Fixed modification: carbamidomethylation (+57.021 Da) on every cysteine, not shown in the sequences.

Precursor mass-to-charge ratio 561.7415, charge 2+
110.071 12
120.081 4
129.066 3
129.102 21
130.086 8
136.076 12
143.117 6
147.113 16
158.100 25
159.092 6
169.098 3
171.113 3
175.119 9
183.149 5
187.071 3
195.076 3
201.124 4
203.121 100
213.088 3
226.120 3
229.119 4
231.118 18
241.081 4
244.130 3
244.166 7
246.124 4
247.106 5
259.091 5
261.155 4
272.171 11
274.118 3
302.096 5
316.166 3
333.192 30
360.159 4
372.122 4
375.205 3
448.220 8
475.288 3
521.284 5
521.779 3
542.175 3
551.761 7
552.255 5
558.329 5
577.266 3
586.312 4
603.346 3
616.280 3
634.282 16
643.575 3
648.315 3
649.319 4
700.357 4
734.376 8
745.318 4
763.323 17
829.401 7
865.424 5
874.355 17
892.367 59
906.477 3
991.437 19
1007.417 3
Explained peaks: y1-H2O = 129.102 | y1-NH3 = 130.086 | y1 = 147.113 | immonium W = 159.092 | int EG = 187.071 | int VE-CO = 201.124 | a2 = 203.121 | int VE = 229.119 | b2 = 231.118 | int EE-H2O = 241.081 | int EE = 259.091 | int GED = 302.096 | y2-NH3 = 316.166 | y2 = 333.192 | b3 = 360.159 | y3 = 448.220 | y4 = 577.266 | y5 = 634.282 | y6-H2O = 745.318 | y6 = 763.323 | y7-H2O = 874.355 | y7 = 892.367 | y8 = 991.437
Match: MVEEGEDWK
Estimated confidence: near certain, 99%
PTMs: none
Precursor mass error: -1.3 ppm
Bond coverage: 8 of 8
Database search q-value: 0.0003
Protein's organism: Mus musculus
Peptide ends: one end was not made by the enzyme
Residues whose order the peaks leave open: none

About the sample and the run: Organisms in this study: Homo sapiens and Mus musculus. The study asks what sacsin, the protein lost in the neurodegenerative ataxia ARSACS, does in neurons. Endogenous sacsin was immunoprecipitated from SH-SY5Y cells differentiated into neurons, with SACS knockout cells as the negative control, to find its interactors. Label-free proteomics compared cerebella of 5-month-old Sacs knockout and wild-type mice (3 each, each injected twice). Recorded for this sample: strain: C57BL/6; material: cerebellum; genotype: Sacs knockout; extract: whole tissue lysate (8 M urea); method: Orbitrap Exploris 480. Cleavage enzyme: trypsin. Fragmented using HCD.